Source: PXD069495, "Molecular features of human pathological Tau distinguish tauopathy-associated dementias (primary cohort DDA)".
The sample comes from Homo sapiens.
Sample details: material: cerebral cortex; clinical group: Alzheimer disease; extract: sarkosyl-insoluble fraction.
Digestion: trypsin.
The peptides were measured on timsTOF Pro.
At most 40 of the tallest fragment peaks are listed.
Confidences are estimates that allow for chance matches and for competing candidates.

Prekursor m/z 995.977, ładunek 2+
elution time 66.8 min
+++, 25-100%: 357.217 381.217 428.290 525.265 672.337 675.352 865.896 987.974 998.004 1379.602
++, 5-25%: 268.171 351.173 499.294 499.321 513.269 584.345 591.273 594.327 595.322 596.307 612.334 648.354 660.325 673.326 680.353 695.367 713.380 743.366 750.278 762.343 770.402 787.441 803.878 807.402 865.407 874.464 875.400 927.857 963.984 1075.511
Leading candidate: VGLDQVTGM[Oxidation]TETAFGSAYK
Confidence: confident, 99%
Elemental formula: C86H135N21O31S; Monoisotopic mass: 1989.9354 Da; Bonds covered: 9 of 18; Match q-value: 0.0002; Source protein: Myosin-10 (MYH10, P35580); Protein positions: 626-644; Precursor neutral mass: 1989.939 Da; Stretches of unproven order: V1-D4, M9-T12, G15-S16, A17-K19
Peak assignments: 1379.602 y13, 672.337 y6, 525.265 y5, 381.217 y3, 612.334 b6, 513.269 b5, 695.367 b7-H2O, 770.402 b8, 803.878 y15++, 713.380 b7, 743.366 y7, 594.327 b6-H2O